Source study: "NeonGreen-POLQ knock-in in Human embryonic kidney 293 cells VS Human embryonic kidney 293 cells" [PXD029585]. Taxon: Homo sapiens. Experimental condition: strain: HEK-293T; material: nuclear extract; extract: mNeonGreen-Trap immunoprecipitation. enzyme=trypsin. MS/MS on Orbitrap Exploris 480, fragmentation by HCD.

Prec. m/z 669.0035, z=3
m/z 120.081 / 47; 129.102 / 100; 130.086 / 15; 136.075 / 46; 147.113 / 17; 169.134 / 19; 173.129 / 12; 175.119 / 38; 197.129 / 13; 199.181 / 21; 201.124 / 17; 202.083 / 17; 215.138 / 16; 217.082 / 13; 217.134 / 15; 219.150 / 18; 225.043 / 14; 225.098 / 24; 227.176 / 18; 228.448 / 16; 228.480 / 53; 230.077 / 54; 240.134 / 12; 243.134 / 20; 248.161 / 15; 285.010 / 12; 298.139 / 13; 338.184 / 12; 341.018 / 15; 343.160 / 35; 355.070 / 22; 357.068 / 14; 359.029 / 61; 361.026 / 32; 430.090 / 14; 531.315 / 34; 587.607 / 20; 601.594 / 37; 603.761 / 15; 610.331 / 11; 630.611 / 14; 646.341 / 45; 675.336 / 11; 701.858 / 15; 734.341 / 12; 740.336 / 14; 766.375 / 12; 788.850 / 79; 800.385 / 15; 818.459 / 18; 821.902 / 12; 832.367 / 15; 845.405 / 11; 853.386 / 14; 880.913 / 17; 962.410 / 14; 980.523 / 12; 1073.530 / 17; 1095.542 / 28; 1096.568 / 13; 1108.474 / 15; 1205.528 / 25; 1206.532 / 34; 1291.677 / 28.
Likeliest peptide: NDILEEPVDSDSTKTLTK (high, 90%)
Mass error: -0.6 ppm
Matched intensity: 26%
Bond coverage: 7 of 17
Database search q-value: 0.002
From protein: Zinc finger protein 644 (ZNF644, Q9H582)
Location: 628-645
Organism: Homo sapiens
Order not fixed by the main ion series: N1-D2, L4-E6, P7-V8, S10-L16
What each peak is: {"y1": 147.113, "y2": 248.161, "y9": 980.523, "y10": 1095.542, "y12": 1291.677, "y12++": 646.341, "b2": 230.077, "b3": 343.160, "y1-H2O": 129.102, "y1-NH3": 130.086, "y13-H2O++": 701.858, "y14-H2O++": 766.375, "a2": 202.083}